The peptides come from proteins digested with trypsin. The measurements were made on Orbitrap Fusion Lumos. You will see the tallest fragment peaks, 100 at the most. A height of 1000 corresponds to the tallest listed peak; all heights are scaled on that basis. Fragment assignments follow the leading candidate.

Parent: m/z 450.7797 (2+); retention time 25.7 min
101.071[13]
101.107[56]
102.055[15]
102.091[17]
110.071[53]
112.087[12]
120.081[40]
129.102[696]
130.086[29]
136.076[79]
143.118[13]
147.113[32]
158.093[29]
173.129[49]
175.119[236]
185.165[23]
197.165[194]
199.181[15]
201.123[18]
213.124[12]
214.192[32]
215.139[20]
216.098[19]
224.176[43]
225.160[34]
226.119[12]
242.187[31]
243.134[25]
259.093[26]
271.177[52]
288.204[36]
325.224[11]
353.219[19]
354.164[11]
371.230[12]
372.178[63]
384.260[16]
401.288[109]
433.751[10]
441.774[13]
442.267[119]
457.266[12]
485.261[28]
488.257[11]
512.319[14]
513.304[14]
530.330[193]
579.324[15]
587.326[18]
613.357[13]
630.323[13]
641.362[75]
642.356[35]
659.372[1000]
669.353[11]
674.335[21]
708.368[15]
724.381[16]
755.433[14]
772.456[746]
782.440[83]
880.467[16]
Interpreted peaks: y1 +R at 175.119; y2 +L at 288.204; y3 +I at 401.288; y4 +E at 530.330; y5 +E at 659.372; y6 +L at 772.456; b2 +KL at 242.187; b3 +E at 371.230; b5 +EI at 613.357; y1-NH3 at 158.093; y2-NH3 at 271.177; y3-NH3 at 384.260; y4-H2O at 512.319; y4-NH3 at 513.304; y5-H2O at 641.362; y6-NH3 at 755.433; b2-H2O at 224.176; b2-NH3 at 225.160; b3-H2O at 353.219; a1 at 101.107; a2 at 214.192; parent-H2O^2+ at 441.774; parent-NH3^2+ at 442.267; internal LE-CO at 215.139; internal LE at 243.134; internal EE at 259.093; internal LEE-H2O at 354.164; internal LEE at 372.178; internal LEEI at 485.261; imm. E at 102.055; imm. R-NH3 at 112.087
Matches:
1. KLEEILR [speculative]
2. KLEELIR [speculative]
3. KIEEILR [speculative]
4. KIEELLR [speculative]
I/L variants: identical fragment masses.
Observed mass: 899.545 Da